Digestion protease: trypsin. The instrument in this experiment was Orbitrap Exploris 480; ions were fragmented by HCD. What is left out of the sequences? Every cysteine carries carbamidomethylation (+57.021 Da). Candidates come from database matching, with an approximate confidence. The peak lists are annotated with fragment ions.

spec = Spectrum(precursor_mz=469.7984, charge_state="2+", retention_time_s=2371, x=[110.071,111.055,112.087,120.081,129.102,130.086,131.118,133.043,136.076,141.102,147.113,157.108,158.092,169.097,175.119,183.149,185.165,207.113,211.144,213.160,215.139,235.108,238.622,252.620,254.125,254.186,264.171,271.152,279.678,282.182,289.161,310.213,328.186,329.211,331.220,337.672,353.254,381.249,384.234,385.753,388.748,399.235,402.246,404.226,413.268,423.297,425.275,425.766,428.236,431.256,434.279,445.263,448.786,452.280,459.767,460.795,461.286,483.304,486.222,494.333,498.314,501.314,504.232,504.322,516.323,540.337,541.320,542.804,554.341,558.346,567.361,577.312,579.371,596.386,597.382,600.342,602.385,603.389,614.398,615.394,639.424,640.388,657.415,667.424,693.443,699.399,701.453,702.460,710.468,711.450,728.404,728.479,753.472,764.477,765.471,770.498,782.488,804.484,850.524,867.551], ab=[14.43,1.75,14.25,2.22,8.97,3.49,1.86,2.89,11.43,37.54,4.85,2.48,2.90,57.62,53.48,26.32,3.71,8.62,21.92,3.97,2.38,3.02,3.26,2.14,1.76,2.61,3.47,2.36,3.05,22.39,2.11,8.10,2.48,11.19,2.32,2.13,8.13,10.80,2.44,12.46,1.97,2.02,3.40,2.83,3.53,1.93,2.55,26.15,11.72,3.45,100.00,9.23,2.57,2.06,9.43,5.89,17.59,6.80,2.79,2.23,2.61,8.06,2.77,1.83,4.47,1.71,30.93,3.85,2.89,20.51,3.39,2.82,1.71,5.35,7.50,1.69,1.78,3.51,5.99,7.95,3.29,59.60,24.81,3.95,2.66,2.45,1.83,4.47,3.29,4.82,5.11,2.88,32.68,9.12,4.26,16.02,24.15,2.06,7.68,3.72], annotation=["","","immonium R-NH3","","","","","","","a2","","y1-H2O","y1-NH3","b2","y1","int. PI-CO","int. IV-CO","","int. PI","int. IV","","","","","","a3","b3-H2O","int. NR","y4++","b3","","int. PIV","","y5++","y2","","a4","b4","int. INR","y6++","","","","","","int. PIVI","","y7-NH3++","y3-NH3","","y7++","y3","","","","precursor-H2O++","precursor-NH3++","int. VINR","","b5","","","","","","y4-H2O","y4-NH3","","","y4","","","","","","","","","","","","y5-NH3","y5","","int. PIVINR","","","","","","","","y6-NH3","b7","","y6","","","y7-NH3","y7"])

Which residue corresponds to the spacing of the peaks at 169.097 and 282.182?
The interval measures 113.085 and matches leucine or isoleucine (L/I), residue mass 113.084.

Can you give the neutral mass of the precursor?
937.582 Da, obtained as 2 × (m/z − 1.00728).

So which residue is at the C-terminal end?
Arginine, R.

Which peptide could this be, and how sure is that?
1. APIVINRR: 99%

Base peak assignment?
You are looking at y7++ at m/z 434.279, which corresponds to the last 7 residues (PIVINRR), charge 2+.

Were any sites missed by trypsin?
The peptide has 1, after R7.